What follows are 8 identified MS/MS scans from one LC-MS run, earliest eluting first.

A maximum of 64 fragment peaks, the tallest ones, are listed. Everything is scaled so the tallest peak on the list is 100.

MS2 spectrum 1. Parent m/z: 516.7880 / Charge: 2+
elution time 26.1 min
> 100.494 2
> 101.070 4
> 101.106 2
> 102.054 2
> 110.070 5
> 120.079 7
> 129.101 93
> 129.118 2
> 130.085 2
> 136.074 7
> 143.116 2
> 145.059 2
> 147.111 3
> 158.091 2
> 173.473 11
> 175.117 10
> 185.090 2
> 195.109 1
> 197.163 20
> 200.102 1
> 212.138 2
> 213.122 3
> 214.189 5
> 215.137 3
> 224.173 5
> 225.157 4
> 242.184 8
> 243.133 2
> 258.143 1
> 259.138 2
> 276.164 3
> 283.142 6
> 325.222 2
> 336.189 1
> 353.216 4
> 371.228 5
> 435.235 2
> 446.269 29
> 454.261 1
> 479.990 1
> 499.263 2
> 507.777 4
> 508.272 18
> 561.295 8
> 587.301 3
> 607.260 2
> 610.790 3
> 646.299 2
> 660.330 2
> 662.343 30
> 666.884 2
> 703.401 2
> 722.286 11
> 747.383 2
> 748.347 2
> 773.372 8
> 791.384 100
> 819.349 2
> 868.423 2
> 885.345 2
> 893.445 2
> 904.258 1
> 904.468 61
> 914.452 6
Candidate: KIETDGLTR
Reliability: secure
Chemical formula: C43H77N13O16 | Calculated monoisotopic mass: 1031.5611 Da | Error: +0.3 ppm
Assigned peaks: 791.384 is y7, 904.468 is y8, 662.343 is y6, 446.269 is y4, 508.272 is p-NH3^2, 175.117 is y1, 773.372 is y7-H2O, 242.184 is b2, 561.295 is y5, 214.189 is a2, 371.228 is b3, 224.173 is b2-H2O, 507.777 is p-H2O^2, 225.157 is b2-NH3, 353.216 is b3-H2O, 215.137 is internal LT, 587.301 is b5, 276.164 is y2, 101.106 is a1, 259.138 is y2-NH3, 102.054 is imm E, 158.091 is y1-NH3, 243.133 is internal IE, 454.261 is b4-H2O

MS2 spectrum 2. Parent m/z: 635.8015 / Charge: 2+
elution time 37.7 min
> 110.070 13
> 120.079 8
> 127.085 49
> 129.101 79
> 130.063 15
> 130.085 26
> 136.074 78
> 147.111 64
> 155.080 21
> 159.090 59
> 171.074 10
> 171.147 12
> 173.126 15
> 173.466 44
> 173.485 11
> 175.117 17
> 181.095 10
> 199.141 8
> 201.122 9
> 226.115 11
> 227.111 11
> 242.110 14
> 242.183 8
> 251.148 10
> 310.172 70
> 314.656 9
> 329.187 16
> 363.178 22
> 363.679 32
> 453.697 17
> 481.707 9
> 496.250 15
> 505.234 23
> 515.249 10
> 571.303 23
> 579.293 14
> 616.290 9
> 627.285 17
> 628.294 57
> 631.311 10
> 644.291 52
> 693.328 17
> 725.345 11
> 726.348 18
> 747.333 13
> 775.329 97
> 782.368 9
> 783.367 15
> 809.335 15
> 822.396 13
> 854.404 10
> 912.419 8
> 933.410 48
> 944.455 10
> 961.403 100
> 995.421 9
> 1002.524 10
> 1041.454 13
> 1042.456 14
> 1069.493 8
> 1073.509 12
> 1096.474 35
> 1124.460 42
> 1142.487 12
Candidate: SRAEAEMWYK
Reliability: secure
Chemical formula: C56H83N15O17S | Calculated monoisotopic mass: 1269.5812 Da | Error: +5.7 ppm
Assigned peaks: 961.403 is b8, 775.329 is b7, 129.101 is y1-H2O, 136.074 is imm Y, 310.172 is y2, 147.111 is y1, 159.090 is imm W, 644.291 is b6, 933.410 is a8, 1124.460 is b9, 1096.474 is a9, 130.085 is y1-NH3, 627.285 is y4, 496.250 is y3, 747.333 is a7, 227.111 is b2-NH3, 515.249 is b5

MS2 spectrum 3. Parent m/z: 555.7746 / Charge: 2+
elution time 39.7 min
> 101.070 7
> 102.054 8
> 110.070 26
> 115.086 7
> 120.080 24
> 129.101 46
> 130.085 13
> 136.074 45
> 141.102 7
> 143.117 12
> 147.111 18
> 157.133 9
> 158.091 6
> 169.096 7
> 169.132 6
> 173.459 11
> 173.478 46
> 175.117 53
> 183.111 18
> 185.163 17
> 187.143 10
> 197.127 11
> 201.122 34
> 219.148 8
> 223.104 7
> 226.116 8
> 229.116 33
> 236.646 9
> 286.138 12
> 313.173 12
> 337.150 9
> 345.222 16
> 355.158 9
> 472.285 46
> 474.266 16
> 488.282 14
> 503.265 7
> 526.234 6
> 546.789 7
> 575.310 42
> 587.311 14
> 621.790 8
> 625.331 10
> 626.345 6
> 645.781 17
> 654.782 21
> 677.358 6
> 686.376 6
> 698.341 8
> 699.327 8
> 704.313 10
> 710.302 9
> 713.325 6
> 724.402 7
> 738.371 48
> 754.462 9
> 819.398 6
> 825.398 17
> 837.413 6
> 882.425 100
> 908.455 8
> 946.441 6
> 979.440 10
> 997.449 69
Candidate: LDGSYTEAVR
Reliability: secure
Chemical formula: C47H75N13O18 | Calculated monoisotopic mass: 1109.5353 Da | Error: -0.6 ppm
Assigned peaks: 882.425 is y8, 997.449 is y9, 175.117 is y1, 738.371 is y6, 136.074 is imm Y, 575.310 is y5, 201.122 is a2, 229.116 is b2, 825.398 is y7, 345.222 is y3, 474.266 is y4, 286.138 is b3, 979.440 is y9-H2O, 355.158 is b4-H2O, 102.054 is imm E, 158.091 is y1-NH3

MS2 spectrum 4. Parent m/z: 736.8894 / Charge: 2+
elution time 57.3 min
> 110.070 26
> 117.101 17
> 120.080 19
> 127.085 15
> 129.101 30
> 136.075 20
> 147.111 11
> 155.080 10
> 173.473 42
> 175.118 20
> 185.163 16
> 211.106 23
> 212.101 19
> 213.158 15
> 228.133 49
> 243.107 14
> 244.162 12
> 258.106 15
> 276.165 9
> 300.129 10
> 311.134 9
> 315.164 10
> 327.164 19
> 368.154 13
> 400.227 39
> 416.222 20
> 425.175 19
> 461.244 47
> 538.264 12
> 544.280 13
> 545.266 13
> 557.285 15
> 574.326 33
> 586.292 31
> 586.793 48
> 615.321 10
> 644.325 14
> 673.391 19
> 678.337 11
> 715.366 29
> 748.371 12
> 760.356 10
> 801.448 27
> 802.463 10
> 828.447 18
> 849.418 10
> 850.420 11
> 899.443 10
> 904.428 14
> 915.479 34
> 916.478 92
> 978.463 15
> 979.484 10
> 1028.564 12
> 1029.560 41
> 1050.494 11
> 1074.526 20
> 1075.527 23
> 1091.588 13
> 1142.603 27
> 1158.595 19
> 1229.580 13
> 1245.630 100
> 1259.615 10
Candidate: VQSEIDQVIGQTR
Reliability: secure
Chemical formula: C61H105N19O23 | Calculated monoisotopic mass: 1471.7631 Da | Error: +0.8 ppm
Assigned peaks: 1245.630 is y11, 916.478 is y8, 228.133 is b2, 461.244 is y4, 1029.560 is y9, 574.326 is y5, 801.448 is y7, 211.106 is b2-NH3, 175.118 is y1, 1158.595 is y10, 673.391 is y6, 557.285 is b5, 678.337 is y12-H2O^2, 899.443 is b8, 315.164 is b3, 276.165 is y2
Apparently also in the isolation window: EAGAGGLSIAVEGPSR, charge 2, m/z 735.88; its peaks: 258.106 is b3, 416.222 is y4, 545.266 is y5, 715.366 is y7, 828.447 is y8, 915.479 is y9, 1028.564 is y10, 1142.603 is y12

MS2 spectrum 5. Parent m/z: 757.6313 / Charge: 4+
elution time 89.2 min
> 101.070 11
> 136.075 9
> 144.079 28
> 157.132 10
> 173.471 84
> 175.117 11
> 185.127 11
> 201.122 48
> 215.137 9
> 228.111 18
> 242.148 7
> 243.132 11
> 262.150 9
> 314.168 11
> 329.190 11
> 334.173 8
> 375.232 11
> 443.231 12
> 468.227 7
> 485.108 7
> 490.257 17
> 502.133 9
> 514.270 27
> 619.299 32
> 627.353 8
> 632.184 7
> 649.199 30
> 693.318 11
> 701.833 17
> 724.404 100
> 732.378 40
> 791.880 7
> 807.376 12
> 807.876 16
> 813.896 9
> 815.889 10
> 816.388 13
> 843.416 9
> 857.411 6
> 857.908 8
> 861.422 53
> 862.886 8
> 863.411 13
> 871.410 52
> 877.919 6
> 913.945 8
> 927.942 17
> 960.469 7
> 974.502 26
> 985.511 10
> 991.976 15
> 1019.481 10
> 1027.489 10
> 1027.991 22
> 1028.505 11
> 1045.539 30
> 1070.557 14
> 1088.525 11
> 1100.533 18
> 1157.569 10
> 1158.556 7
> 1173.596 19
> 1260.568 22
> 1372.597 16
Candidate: DLPDSLHELHLDNNQIQAIELEDLSR
Reliability: secure
Chemical formula: C129H207N37O47 | Calculated monoisotopic mass: 3026.4945 Da | Error: +0.5 ppm
Assigned peaks: 861.422 is y7, 871.410 is b15^2, 201.122 is a2, 732.378 is y6, 619.299 is y5, 1045.539 is y9, 514.270 is y9-H2O^2, 974.502 is y8, 1027.991 is b18^2 13C, 1173.596 is y10, 927.942 is b16^2, 490.257 is y4, 807.876 is b14^2 13C, 991.976 is b17^2, 807.376 is b14^2, 314.168 is internal AIE, 101.070 is imm Q, 1028.505 is y9-NH3, 243.132 is internal EL, 375.232 is y3, 185.127 is internal AI, 175.117 is y1, 1157.569 is b10, 1027.489 is b18^2, 157.132 is internal AI-CO, 262.150 is y2, 215.137 is internal EL-CO, 843.416 is y7-H2O, 862.886 is b15-NH3^2, 242.148 is internal QI

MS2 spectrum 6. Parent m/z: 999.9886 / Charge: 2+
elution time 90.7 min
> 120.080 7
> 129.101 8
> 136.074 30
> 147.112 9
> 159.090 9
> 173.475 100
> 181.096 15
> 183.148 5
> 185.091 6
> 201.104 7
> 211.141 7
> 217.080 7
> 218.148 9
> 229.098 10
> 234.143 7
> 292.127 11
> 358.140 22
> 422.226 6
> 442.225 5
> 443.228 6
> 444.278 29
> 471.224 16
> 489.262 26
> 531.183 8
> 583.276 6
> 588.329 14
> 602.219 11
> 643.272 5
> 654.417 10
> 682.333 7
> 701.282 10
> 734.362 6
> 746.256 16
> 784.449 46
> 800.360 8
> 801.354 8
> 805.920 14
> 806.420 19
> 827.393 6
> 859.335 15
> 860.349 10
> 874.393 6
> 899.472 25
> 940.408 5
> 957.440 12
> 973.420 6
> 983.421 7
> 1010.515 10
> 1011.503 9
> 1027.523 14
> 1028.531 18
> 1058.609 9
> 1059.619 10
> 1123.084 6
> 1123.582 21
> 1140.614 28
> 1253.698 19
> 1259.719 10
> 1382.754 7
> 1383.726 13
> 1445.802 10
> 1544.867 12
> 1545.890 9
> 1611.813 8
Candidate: GDTDPMELLQDPVVGDVAK
Reliability: secure
Chemical formula: C85H139N21O32S | Calculated monoisotopic mass: 1997.9616 Da | Error: +0.5 ppm
Assigned peaks: 784.449 is y8, 1140.614 is y11, 489.262 is y5, 899.472 is y9, 358.140 is internal PME, 1123.582 is y11-NH3, 1253.698 is y12, 806.420 is y15^2 13C, 1028.531 is y10 13C, 746.256 is b7, 471.224 is internal PMEL, 859.335 is b8, 588.329 is y6, 1027.523 is y10, 805.920 is y15^2, 1010.515 is y10-NH3, 218.148 is y2, 147.112 is y1, 129.101 is y1-H2O, 1382.754 is y13

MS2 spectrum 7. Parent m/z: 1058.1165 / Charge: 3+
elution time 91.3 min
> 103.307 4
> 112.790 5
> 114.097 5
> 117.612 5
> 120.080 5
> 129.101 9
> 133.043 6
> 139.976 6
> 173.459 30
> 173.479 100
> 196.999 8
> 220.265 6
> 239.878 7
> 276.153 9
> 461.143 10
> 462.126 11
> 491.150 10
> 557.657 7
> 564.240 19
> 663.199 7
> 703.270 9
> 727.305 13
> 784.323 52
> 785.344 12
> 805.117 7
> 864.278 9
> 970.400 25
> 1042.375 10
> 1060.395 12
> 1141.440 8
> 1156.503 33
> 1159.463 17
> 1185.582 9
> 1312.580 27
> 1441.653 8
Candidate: DSC[Carbamidomethyl]QGDSGGPVVC[Carbamidomethyl]NGELQGVVSWGYGC[Carbamidomethyl]AEK
Reliability: probable
Chemical formula: C130H198N38O49S3 | Calculated monoisotopic mass: 3171.3332 Da | Error: -1.7 ppm
Assigned peaks: 784.323 is y7, 1156.503 is y10, 1312.580 is y12, 970.400 is y8, 564.240 is y5, 1159.463 is b12, 727.305 is y6, 1060.395 is b11, 1042.375 is b11-H2O, 461.143 is internal C[Carbamidomethyl]QGD, 491.150 is b4, 864.278 is b9, 129.101 is y1-H2O, 276.153 is y2, 1141.440 is b12-H2O, 663.199 is b6, 133.043 is imm C(cam)

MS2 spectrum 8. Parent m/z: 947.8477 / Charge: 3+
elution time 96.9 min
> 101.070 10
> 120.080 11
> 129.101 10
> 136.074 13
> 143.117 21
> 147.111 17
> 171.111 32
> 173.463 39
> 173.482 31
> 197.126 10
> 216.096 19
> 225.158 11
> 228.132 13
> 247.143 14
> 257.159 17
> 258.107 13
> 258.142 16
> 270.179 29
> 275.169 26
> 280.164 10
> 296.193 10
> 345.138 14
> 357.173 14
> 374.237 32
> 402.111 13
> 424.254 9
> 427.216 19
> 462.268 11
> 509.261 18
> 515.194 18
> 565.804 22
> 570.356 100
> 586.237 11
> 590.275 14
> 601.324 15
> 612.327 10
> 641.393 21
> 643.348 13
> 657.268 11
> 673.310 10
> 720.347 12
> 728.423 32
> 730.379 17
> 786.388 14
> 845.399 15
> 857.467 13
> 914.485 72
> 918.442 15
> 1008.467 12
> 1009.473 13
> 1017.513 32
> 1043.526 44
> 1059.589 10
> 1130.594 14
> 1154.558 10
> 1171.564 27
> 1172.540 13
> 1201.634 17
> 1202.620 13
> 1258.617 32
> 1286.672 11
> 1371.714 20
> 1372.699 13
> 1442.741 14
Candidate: GLVPTVEYTINVIALSQEGESAPVVQK
Reliability: secure
Chemical formula: C127H209N31O42 | Calculated monoisotopic mass: 2840.5171 Da | Error: +1.5 ppm
Assigned peaks: 570.356 is y5, 914.485 is y9, 1043.526 is y10, 1258.617 is y12, 171.111 is b2, 374.237 is y3, 728.423 is y7, 270.179 is b3, 275.169 is y2, 641.393 is y6, 143.117 is a2, 427.216 is internal PTVE, 216.096 is internal SQ, 257.159 is y2-H2O, 147.111 is y1, 258.142 is y2-NH3, 1442.741 is y14, 345.138 is internal SQE, 590.275 is internal PTVEY, 258.107 is internal QE, 228.132 is internal IN, 857.467 is y8, 136.074 is imm Y, 1286.672 is y24^2, 197.126 is internal VP, 129.101 is y1-H2O, 101.070 is imm Q, 296.193 is internal PVV, 1154.558 is y11-NH3, 424.254 is internal PVVQ

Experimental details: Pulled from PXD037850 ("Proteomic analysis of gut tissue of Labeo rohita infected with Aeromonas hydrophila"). The sample derives from Labeo rohita. Experimental condition: material: intestine tissue; treatment: vehicle (PBS injection); time: 48 hours post infection. The sample was digested using trypsin. Which instrument and fragmentation? Orbitrap Fusion and HCD.